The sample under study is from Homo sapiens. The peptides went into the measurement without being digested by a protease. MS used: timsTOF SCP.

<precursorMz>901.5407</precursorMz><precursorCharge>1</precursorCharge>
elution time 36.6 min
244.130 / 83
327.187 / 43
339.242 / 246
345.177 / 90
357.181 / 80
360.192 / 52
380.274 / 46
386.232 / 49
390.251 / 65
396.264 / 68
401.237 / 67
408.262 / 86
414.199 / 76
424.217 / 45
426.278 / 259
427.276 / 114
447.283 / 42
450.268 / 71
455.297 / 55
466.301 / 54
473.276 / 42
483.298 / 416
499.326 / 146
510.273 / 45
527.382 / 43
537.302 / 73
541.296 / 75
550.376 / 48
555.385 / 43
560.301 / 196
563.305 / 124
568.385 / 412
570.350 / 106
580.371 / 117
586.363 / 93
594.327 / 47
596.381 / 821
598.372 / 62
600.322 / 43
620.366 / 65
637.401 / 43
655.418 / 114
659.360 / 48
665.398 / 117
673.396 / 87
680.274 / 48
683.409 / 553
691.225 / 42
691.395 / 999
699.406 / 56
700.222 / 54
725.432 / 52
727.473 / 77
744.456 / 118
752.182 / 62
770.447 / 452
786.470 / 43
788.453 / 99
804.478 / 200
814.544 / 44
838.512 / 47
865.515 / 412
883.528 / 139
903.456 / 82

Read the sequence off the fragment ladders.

The precursor at m/z 901.5407 with charge 1+ has a neutral mass of 900.533 Da.

y series from the C-terminal end, starting value H2O + H+ (19.018):
y? 563.305: +544.287 = a gap, not read here
y? 691.395: +128.090 = K
y? 804.478: +113.083 = L/I
Between the last y ion and the whole peptide (MH+): 97.06 = P

The b series goes from the N-terminus, and its starting value is a proton (1.007):
b? 339.242: +338.235 = a gap, not read here
b? 426.278: +87.036 = S
b? 483.298: +57.020 = G
b? 596.381: +113.083 = L/I
b? 683.409: +87.028 = S
b? 770.447: +87.038 = S
Interval from the last b ion to the full peptide (MH+ less H2O): 113.08 = L/I

Sequence matched: PLKSGLSSL (theoretical mass 900.528 Da). These steps cannot tell L from I.

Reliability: 99%
Identified fragments: y7 691.395, b6 596.381, b7 683.409, b8 770.447, b5 483.298, a6 568.385, b4 426.278, b3 339.242, y8 804.478, precursor-H2O 883.528, y6 563.305, b7-H2O 665.398, a7 655.418, b4 13C 427.276, internal-SGLS 345.177, y7-H2O 673.396, b4-H2O 408.262, y4-H2O 401.237, a5 455.297, y8-H2O 786.470